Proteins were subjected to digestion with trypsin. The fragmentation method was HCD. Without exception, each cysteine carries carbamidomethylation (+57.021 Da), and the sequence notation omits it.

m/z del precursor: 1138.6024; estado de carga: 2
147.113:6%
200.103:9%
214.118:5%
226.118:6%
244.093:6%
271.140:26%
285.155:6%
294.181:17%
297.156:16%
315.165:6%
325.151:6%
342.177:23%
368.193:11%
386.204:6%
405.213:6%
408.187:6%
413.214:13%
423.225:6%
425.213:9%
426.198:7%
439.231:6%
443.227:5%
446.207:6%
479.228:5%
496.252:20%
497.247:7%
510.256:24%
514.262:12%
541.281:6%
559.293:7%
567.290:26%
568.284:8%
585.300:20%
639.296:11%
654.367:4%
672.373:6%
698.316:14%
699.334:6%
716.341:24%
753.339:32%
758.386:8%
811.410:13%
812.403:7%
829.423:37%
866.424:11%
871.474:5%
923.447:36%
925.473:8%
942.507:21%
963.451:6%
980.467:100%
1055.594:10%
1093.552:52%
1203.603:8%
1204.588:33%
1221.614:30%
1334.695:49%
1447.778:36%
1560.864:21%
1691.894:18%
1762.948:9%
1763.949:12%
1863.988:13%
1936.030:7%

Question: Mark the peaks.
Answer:
ion	m/z
y1 +K	147.11
y2 +F	294.18
y3 +E	423.23
y4 +S	510.26
y5 +E	639.30
y6 +N	753.34
y7 +L	866.42
y8 +G	923.45
y9 +G	980.47
y10 +L	1093.55
y11 +Q	1221.61
y12 +L	1334.70
y13 +L	1447.78
y14 +L	1560.86
y15 +M	1691.89
y16 +A	1762.95
y17 +T	1863.99
b3 +AAQ	271.14
b4 +A	342.18
b5 +A	413.21
b6 +T	514.26
b7 +A	585.30
b8 +M	716.34
b9 +L	829.42
b10 +L	942.51
b11 +L	1055.59
y3-H2O	405.21
y11-H2O	1203.60
y11-NH3	1204.59
b4-NH3	325.15
b6-H2O	496.25
b7-H2O	567.29
b9-H2O	811.41
b9-NH3	812.40
b10-NH3	925.47
internal AQ	200.10
internal NE	244.09
internal GLN	285.16
internal AATA	315.17
y16 13C	1763.95

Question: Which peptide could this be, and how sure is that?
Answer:
1. AAQAATAMLLLQLGGLNESEFK - 99%

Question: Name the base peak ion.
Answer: The peak at m/z 980.467 comes from y9, that is, the last 9 residues (GGLNESEFK), charge 1+.

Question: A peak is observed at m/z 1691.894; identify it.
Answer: The peak at m/z 1691.894 comes from y15, that is, the last 15 residues (MLLLQLGGLNESEFK), charge 1+.

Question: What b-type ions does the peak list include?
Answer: b3, b4, b5, b6, b7, b8, b9, b10 and b11.